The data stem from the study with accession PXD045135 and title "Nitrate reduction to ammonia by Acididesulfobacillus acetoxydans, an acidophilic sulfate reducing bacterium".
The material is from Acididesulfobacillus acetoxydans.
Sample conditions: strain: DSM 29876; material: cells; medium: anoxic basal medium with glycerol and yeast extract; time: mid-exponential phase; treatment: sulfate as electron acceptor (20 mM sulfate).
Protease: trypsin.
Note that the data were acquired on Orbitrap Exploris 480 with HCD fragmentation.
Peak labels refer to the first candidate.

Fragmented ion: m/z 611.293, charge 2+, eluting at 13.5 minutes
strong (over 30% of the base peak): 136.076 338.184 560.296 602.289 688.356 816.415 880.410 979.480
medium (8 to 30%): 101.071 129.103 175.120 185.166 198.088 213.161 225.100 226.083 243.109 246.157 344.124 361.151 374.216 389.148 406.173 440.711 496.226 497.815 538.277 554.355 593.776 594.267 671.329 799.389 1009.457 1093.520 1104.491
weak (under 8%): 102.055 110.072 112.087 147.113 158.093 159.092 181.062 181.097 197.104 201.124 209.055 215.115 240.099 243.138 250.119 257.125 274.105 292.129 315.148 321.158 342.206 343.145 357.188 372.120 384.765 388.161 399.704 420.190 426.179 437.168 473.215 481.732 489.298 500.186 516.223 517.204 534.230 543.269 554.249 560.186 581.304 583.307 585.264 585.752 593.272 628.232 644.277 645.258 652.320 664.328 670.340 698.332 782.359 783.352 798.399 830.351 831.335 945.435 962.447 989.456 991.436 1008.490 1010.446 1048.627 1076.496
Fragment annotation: 101.071 = a_1, 112.087 = imm. R-NH3, 136.076 = imm. Y, 158.093 = y_1-NH3, 159.092 = imm. W, 175.120 = y_1, 215.115 = a_2, 225.100 = b_2-H2O, 226.083 = b_2-NH3, 243.109 = b_2, 246.157 = y_2, 257.125 = internal-QQ, 292.129 = internal-YQ, 315.148 = internal-QW, 357.188 = y_3-NH3, 374.216 = y_3, 388.161 = b_3-H2O, 389.148 = b_3-NH3, 406.173 = b_3, 420.190 = internal-YQQ, 481.732 = y_7-NH3 2+, 516.223 = b_4-H2O, 517.204 = b_4-NH3, 534.230 = b_4, 543.269 = y_4-NH3, 560.296 = y_4, 602.289 = p-H2O 2+, 644.277 = b_5-H2O, 671.329 = y_5-NH3, 688.356 = y_5, 799.389 = y_6-NH3, 816.415 = y_6, 962.447 = y_7-NH3, 979.480 = y_7, 1076.496 = y_8-NH3, 1093.520 = y_8
Rank 1: QNYQQWQAR
Assignment confidence: 99%
Modified residues: none | Molecular formula: C53H76N18O16 | Calculated mass: 1220.5687 Da | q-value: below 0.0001 | From protein: Curved DNA-binding protein (DEACI_2490, A0A8S0WZ70) | Location: 71-79 | Organism: Acididesulfobacillus acetoxydans | Precursor neutral mass: 1220.571 Da | Order not shown by the fragments: none